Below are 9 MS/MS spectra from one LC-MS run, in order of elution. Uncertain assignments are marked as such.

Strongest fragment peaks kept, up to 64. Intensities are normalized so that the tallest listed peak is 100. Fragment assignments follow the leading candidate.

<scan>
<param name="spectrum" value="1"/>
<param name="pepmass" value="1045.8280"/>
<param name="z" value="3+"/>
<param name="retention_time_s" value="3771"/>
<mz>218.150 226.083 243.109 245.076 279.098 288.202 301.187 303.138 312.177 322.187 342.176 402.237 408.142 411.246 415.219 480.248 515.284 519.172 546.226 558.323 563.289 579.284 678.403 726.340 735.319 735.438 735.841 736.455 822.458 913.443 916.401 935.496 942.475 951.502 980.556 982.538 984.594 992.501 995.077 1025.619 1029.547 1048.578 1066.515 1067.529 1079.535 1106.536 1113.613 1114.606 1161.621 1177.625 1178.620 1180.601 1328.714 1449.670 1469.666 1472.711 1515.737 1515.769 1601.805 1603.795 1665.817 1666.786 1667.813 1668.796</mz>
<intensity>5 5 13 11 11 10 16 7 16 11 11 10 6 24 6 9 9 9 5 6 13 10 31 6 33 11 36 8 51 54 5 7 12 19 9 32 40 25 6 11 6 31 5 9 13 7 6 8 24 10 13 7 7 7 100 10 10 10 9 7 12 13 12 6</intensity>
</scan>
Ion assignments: none made
Suggested sequence: no peptide assigned

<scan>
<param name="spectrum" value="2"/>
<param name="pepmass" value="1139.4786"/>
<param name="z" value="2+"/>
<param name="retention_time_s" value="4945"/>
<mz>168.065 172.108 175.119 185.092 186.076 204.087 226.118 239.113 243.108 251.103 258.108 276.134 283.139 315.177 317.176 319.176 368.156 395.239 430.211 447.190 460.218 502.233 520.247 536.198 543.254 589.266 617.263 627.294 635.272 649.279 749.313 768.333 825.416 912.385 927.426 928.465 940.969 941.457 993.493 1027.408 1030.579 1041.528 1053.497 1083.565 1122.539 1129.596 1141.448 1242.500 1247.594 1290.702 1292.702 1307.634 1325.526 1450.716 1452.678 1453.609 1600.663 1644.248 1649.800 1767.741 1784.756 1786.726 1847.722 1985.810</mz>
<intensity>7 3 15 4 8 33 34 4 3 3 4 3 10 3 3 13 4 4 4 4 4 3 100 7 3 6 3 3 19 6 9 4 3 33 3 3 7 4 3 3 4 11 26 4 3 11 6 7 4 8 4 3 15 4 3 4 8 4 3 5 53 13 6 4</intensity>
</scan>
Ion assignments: [(175.119, "y1 +R"), (520.247, "y5"), (635.272, "y6 +N[Deamidated]"), (749.313, "y7 +N"), (912.385, "y8 +Y"), (1027.408, "y9 +D"), (1141.448, "y10 +N"), (1242.500, "y11 +T"), (430.211, "b4"), (502.233, "y5-H2O"), (617.263, "y6-H2O"), (1325.526, "y12-CH4SO"), (1600.663, "y14-CH4SO"), (1784.756, "y16-CH4SO"), (283.139, "GPQ internal"), (460.218, "QPSF internal")]
Suggested sequence: FGPQPSFQM[Oxidation]TNDYNN[Deamidated]GSNSR (90%)
Precursor error: +1.5 ppm
Cleavages seen: 9 of 19

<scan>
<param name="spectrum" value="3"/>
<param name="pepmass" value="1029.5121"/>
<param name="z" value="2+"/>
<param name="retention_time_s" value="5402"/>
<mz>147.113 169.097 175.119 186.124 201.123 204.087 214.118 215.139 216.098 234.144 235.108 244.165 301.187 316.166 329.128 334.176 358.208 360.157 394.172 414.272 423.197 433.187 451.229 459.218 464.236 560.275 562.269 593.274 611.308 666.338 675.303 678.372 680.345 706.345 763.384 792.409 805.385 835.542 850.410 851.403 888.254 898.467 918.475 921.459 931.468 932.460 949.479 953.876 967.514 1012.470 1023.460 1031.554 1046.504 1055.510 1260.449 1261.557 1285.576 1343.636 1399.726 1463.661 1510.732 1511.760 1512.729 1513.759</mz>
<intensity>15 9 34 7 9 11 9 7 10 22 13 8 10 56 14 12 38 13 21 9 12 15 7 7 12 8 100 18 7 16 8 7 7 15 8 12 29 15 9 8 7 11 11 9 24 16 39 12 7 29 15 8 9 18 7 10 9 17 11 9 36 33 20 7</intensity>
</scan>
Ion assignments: [(147.113, "y1 +K"), (234.144, "y2 +S"), (394.172, "y3 +C[Carbamidomethyl]"), (562.269, "y5 +PA"), (805.385, "y8 +GSV"), (918.475, "y9 +L"), (1510.732, "y15"), (235.108, "b2 +FS"), (334.176, "b3 +V"), (316.166, "b3-H2O"), (329.128, "PAC[Carbamidomethyl] internal")]
Suggested sequence: FSVVNPATGEHLGSVPAC[Carbamidomethyl]SK at M+1 (98%)
Cleavages seen: 9 of 19

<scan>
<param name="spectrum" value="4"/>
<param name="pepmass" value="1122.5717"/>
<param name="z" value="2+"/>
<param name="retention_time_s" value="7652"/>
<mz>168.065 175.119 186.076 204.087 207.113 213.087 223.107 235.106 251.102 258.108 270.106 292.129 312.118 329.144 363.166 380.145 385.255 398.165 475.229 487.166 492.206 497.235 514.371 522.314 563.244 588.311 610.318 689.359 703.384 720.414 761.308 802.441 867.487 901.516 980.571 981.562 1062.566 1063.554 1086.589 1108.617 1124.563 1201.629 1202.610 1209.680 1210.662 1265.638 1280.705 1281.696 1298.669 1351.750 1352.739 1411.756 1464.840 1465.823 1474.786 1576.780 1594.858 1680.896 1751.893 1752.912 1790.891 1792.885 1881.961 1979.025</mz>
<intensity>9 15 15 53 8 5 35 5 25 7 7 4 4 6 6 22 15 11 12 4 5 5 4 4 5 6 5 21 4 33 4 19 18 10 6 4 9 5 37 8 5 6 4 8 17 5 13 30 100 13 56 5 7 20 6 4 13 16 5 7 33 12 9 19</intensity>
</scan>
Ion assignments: [(175.119, "y1 +R"), (385.255, "y3 +PI"), (522.314, "y4 +H"), (720.414, "y6 +PT"), (867.487, "y7 +F"), (980.571, "y8 +L"), (1210.662, "y10 +TQ[Deamidated]"), (1281.696, "y11 +A"), (1352.739, "y12 +A"), (1465.823, "y13 +I"), (1594.858, "y14 +E"), (1752.912, "y16 +AS"), (1881.961, "y17 +E"), (235.106, "b2 +AY"), (363.166, "b3 +Q"), (492.206, "b4 +E"), (563.244, "b5 +A"), (703.384, "y6-NH3"), (761.308, "b7-H2O"), (207.113, "a2"), (329.144, "QEA internal")]
Suggested sequence: AYQEASEIAATQ[Deamidated]LFPTHPIR (65%); alternatively AYQEASEIAATQLFPTHPIR at M+1 (5%)
Either deamidation, or the instrument picked a heavier isotope.

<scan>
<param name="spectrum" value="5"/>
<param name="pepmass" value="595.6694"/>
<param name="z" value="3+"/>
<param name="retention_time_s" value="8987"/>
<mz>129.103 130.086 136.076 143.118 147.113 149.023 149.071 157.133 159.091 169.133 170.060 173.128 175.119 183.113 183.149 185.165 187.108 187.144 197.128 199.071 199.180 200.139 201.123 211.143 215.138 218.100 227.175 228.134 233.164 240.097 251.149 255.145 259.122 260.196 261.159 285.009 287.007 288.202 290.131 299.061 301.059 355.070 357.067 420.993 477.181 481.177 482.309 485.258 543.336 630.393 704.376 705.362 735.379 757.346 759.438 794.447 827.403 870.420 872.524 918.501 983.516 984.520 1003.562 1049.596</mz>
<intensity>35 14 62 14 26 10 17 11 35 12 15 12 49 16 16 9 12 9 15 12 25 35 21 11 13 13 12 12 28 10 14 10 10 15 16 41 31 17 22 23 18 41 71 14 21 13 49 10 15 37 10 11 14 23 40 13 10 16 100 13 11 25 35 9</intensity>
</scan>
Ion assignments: [(147.113, "y1 +K"), (260.196, "y2 +L"), (918.501, "y8"), (228.134, "b2 +NL"), (129.103, "y1-H2O"), (130.086, "y1-NH3"), (200.139, "a2")]
Suggested sequence: NLFIQLHSQLLGC[Carbamidomethyl]LK at M+1 (45%)

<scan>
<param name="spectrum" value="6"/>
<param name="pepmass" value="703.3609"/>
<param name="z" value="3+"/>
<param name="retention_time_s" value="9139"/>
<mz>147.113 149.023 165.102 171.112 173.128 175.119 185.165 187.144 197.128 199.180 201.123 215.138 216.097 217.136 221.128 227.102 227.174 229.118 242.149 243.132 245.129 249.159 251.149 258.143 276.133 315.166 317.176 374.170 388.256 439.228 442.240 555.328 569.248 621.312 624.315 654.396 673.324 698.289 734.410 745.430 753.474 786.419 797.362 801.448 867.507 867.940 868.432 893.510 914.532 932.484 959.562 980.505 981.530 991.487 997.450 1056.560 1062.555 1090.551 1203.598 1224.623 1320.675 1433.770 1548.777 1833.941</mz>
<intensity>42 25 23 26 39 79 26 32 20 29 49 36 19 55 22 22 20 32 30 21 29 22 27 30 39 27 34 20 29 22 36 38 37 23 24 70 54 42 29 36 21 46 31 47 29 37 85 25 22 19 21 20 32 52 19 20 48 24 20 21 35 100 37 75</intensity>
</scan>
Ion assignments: [(175.119, "y1 +R"), (439.228, "y3 +YT"), (673.324, "y5 +YA"), (786.419, "y6 +L"), (1062.555, "y8 +YL"), (245.129, "b2 +ML"), (217.136, "a2")]
Suggested sequence: MLDDKGNTAVYLLYAYTR at M+1 (85%)
Cleavages seen: 6 of 17

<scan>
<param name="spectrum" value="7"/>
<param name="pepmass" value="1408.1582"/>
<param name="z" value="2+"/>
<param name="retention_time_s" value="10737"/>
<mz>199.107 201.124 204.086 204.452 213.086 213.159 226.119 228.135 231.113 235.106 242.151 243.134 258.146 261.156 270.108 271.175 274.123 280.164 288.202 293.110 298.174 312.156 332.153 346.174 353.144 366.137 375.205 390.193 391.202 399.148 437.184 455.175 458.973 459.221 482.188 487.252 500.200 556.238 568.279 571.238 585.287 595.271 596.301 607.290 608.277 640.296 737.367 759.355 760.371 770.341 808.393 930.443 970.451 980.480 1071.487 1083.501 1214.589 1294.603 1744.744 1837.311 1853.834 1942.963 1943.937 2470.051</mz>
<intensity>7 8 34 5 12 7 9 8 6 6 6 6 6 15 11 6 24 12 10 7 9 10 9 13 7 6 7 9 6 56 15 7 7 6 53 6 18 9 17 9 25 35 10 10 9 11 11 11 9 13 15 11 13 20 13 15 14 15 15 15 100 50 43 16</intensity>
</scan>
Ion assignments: [(261.156, "y2 +NK"), (390.193, "y3 +E"), (640.296, "y5 +SY"), (1083.501, "y9"), (1853.834, "y15"), (770.341, "y12-NH3 2+"), (231.113, "b2-H2O")]
Suggested sequence: FTTPNGETIPTVYYFNSIESYENK at M+1 (30%); alternatively FTTPN[Deamidated]GETIPTVYYFNSIESYENK (30%)
Either deamidation, or the instrument picked a heavier isotope.

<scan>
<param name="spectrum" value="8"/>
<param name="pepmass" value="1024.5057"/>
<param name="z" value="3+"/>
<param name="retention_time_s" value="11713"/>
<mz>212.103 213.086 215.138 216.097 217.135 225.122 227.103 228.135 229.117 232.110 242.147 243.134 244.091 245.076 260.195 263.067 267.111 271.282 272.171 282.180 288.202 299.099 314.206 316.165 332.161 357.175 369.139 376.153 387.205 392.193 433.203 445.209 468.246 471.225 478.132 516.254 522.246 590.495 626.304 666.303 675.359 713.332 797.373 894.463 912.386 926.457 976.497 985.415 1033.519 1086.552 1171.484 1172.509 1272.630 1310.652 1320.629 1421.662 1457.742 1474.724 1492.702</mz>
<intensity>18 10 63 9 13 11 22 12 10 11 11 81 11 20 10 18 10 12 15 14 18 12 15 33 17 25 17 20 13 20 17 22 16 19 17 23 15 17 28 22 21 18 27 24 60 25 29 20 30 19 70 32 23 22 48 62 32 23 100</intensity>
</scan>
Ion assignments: [(392.193, "y3 +NMK"), (626.304, "y5 +SF"), (797.373, "y7 +GN"), (912.386, "y8 +D"), (1171.484, "y10 +C[Carbamidomethyl]V"), (243.134, "b2 +LE"), (357.175, "b3 +N"), (1272.630, "b11"), (522.246, "y4-NH3"), (225.122, "b2-H2O"), (926.457, "b8-H2O"), (215.138, "a2"), (314.206, "SLI internal"), (387.205, "LIC[Carbamidomethyl] internal")]
Suggested sequence: LENFPTELLTNSQVSLIC[Carbamidomethyl]VDGNSFNMK at M+1 (85%)
Cleavages seen: 8 of 26

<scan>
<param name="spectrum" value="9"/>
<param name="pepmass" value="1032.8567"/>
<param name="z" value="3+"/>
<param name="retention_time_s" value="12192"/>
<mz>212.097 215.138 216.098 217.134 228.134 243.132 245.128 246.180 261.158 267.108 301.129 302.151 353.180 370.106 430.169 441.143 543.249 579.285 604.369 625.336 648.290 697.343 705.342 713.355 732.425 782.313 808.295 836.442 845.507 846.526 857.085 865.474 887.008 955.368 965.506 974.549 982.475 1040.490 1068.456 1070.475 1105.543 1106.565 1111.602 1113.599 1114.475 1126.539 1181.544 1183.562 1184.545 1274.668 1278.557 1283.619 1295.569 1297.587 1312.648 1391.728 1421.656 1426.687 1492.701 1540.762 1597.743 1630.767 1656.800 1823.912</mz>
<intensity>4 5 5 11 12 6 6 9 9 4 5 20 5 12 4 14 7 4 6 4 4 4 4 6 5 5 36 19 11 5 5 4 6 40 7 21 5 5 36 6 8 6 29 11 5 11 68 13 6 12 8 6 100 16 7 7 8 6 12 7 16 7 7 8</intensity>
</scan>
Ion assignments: [(246.180, "y2 +VK"), (604.369, "y6"), (732.425, "y7 +Q"), (845.507, "y8 +I"), (974.549, "y9 +E"), (1111.602, "y10 +H"), (1274.668, "y11 +Y"), (808.295, "b7"), (955.368, "b8 +F"), (1068.456, "b9 +L"), (1181.544, "b10 +I"), (1295.569, "b11 +N"), (648.290, "b11 2+"), (1126.539, "b19 2+"), (215.138, "y4-NH3 2+"), (1278.557, "b11-NH3"), (216.098, "TN internal"), (217.134, "PF-CO internal"), (228.134, "IN internal"), (243.132, "EI internal"), (245.128, "PF internal"), (261.158, "FL internal"), (267.108, "HE internal"), (301.129, "YH internal"), (302.151, "PFG internal"), (430.169, "YHE internal")]
Suggested sequence: C[Pyro-carbamidomethyl]TTNPNHFLINPFGLLYHEIQASSLVK (35%)

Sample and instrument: Source organism: Schistosoma mansoni. Digestion: trypsin.